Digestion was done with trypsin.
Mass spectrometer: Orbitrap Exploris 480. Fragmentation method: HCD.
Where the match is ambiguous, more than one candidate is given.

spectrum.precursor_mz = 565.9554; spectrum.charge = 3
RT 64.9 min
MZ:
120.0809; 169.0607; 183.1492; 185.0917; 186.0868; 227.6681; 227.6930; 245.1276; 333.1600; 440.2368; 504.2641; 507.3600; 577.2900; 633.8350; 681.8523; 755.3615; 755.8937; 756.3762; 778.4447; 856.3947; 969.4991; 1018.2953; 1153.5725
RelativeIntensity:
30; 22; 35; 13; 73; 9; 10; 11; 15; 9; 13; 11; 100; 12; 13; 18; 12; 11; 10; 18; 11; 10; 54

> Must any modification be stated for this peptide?
No modification to report.

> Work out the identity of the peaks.
440.2368 y4 | 755.3615 y6 +WE | 856.3947 y7 +T | 969.4991 y8 +I | 1153.5725 y10 +PS | 577.2900 y10^2 | 633.8350 y11^2 +I | 755.8937 y13^2 +FP | 504.2641 y13^3 | 186.0868 b2 +GQ | 333.1600 b3 +F | 169.0607 b2-NH3 | 185.0917 int(PS) | 245.1276 int(FP) | 120.0809 immonium F

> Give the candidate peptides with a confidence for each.
GQFPIPSITWEHAGR (0.99)